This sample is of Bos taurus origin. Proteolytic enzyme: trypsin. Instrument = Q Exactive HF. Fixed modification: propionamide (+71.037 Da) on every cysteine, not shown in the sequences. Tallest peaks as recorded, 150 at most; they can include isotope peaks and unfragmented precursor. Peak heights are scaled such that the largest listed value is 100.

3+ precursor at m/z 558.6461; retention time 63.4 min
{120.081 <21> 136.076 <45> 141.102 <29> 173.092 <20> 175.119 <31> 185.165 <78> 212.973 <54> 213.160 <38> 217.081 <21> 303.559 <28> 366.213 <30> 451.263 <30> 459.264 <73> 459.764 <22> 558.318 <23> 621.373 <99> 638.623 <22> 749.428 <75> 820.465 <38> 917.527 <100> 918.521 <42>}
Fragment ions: 136.076 immonium Y, 173.092 internal-TA, 175.119 y1, 185.165 a2, 213.160 b2, 217.081 internal-DT, 451.263 y3, 459.264 y8(2+), 459.764 y8(2+) M+1, 621.373 y5, 749.428 y6, 820.465 y7, 917.527 y8
Leading candidate: VLDTASGLPAQGLYLR, 90%
Modified residues: none; Explained intensity: 73%; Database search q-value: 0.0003; Species: Bos taurus; Neutral mass: 1672.916 Da